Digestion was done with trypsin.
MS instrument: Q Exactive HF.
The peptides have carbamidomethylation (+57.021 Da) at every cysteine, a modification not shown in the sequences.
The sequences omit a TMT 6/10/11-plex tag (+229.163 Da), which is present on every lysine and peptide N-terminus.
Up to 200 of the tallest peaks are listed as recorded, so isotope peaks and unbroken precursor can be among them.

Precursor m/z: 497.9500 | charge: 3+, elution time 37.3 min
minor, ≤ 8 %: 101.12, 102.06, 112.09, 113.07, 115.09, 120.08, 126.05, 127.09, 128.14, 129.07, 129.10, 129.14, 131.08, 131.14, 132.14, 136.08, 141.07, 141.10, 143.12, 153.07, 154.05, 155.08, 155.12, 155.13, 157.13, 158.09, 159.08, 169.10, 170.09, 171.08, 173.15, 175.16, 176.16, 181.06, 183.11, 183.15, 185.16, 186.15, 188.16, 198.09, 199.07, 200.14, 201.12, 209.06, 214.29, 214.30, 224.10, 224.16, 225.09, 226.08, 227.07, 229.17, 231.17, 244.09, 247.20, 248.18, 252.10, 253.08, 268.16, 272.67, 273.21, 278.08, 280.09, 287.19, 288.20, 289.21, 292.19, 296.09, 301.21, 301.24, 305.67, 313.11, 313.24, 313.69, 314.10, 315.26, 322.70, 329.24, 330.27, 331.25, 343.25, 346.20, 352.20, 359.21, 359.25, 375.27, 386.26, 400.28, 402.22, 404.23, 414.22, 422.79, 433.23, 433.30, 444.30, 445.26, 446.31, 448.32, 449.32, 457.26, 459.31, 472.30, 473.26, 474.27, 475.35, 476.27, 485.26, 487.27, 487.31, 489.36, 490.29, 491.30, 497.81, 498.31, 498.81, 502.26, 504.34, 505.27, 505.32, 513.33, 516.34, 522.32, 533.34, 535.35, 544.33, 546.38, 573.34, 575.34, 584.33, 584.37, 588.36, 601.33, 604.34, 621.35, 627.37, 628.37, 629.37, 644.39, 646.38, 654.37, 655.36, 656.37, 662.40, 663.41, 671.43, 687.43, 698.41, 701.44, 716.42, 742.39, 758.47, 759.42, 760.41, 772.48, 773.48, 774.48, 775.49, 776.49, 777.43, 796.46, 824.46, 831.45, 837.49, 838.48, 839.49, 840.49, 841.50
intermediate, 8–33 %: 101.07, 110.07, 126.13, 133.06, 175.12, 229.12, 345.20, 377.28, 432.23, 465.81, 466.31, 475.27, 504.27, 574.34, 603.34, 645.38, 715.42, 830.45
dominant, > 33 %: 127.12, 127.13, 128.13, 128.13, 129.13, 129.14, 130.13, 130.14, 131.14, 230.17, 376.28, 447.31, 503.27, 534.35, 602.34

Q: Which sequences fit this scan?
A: DSAVLDQSAK
Confidence: 90%
Could also be: none

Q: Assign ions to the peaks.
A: 101.07 Q immonium | 126.13 tag reporter | 127.12 tag reporter | 127.13 tag reporter | 128.13 tag reporter | 128.13 tag reporter | 128.14 tag reporter | 129.13 tag reporter | 129.14 tag reporter | 129.14 tag reporter | 130.13 tag reporter | 130.14 tag reporter | 131.08 int. SA-CO | 131.14 tag reporter | 131.14 tag reporter | 132.14 tag reporter isotope | 141.07 int. SA-H2O | 159.08 int. SA | 201.12 int. LD-CO | 224.16 y2++ | 229.12 int. LD | 230.17 intact tag | 231.17 intact tag isotope | 244.09 int. DQ | 322.70 y4-H2O++ | 345.20 b1+ | 346.20 b1+ isotope | 359.25 y1-NH3+ | 376.28 y1+ | 377.28 y1+ isotope | 404.23 a2+ | 414.22 b2-H2O+ | 432.23 b2+ | 433.23 b2+ isotope | 447.31 y2+ | 448.32 y2+ isotope | 449.32 y2+ 2nd isotope | 475.27 a3+ | 476.27 a3+ isotope | 485.26 b3-H2O+ | 503.27 b3+ | 504.27 b3+ isotope | 505.27 b3+ 2nd isotope | 516.34 y3-H2O+ | 534.35 y3+ | 535.35 y3+ isotope | 574.34 a4+ | 575.34 a4+ isotope | 584.33 b4-H2O+ | 602.34 b4+ | 603.34 b4+ isotope | 604.34 b4+ 2nd isotope | 644.39 y4-H2O+ | 645.38 y4-NH3+ | 646.38 y4-NH3+ isotope | 662.40 y4+ | 663.41 y4+ isotope | 687.43 a5+ | 715.42 b5+ | 716.42 b5+ isotope | 759.42 y5-H2O+ | 777.43 y5+ | 830.45 b6+ | 831.45 b6+ isotope